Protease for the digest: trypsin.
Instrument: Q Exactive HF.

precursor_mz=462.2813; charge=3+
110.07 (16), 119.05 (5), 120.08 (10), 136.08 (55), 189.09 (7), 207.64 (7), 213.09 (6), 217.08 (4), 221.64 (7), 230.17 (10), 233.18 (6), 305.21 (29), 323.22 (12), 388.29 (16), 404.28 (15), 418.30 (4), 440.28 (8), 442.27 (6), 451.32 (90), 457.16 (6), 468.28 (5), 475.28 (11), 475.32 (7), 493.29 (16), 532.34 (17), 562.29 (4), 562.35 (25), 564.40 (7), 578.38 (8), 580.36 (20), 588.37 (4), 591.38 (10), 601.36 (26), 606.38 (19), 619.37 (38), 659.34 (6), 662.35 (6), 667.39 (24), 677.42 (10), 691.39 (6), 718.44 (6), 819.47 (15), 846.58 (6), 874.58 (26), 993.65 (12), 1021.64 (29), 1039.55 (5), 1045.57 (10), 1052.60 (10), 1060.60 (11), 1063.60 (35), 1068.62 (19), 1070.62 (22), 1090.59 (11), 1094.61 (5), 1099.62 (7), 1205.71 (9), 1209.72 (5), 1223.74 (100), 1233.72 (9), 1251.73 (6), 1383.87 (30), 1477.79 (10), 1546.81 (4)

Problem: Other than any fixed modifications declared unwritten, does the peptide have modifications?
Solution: Yes, list a TMTpro tag on the N-terminus and a TMTpro tag on K7.

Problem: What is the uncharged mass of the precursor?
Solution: Using (m/z − 1.00728) × 3, the mass is 1383.822 Da.

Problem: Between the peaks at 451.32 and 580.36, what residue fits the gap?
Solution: A difference of 129.04 is observed; it matches glutamate (E), residue mass 129.04.

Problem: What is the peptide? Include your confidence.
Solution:
  (+304.21)-TSLAQEK(+304.21): secure, 99%

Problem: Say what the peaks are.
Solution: 451.32 -> y1; 580.36 -> y2; 493.29 -> b2; 606.38 -> b3; 677.42 -> b4; 562.35 -> y2-H2O; 691.39 -> y3-NH3; 475.28 -> b2-H2O; 588.37 -> b3-H2O; 578.38 -> a3; 305.21 -> whole tag

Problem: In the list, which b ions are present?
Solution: b2, b3 and b4.

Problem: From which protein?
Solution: Glutamyl aminopeptidase (Enpep, P50123), residues 801 to 807.

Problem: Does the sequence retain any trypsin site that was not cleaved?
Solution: There are none.

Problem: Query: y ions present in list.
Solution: y1 and y2.